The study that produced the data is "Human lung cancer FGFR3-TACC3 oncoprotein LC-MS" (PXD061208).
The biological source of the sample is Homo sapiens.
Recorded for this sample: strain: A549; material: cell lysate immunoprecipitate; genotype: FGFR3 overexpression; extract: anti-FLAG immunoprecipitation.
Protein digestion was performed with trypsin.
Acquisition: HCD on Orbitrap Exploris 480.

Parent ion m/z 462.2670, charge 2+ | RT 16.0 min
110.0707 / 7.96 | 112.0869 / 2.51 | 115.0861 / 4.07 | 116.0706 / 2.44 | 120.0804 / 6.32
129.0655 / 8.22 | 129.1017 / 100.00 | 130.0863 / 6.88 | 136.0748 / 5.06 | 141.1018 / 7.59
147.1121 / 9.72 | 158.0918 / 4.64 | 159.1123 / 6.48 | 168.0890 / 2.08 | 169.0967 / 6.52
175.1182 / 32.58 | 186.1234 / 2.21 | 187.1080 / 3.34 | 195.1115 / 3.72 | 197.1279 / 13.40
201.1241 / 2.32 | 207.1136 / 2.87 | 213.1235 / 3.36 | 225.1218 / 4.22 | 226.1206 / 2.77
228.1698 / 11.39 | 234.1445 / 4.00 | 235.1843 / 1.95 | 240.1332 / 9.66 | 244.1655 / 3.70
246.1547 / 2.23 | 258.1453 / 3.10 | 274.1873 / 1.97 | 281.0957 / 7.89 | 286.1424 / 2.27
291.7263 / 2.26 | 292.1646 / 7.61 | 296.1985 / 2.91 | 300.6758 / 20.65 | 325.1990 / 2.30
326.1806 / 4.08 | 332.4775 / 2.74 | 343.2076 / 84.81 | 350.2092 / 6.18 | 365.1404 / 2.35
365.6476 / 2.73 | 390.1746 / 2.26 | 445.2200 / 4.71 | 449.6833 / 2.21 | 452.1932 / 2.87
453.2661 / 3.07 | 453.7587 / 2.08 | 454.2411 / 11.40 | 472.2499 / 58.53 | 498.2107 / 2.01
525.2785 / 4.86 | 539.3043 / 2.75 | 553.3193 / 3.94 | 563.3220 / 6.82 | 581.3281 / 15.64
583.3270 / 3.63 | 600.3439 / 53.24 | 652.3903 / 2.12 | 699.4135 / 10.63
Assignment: (pyro)-ELVKEPAR (likely, 70%)
Precursor neutral mass: 922.519 Da
Ions assigned: imm R-NH3 (112.0869) | internal PA-CO (141.1018) | y1-NH3 (158.0918) | internal PA (169.0967) | y1 (175.1182) | a2 (197.1279) | b2-H2O (207.1136) | b2 (225.1218) | internal VK (228.1698) | internal KE-H2O (240.1332) | y2 (246.1547) | internal KE (258.1453) | y5-NH3²⁺ (292.1646) | a3 (296.1985) | y5²⁺ (300.6758) | y3-H2O (325.1990) | y3-NH3 (326.1806) | y3 (343.2076) | y6²⁺ (350.2092) | p-H2O²⁺ (453.2661) | p-NH3²⁺ (453.7587) | y4-H2O (454.2411) | y4 (472.2499) | b5-H2O (563.3220) | b5 (581.3281) | y5 (600.3439) | y6 (699.4135)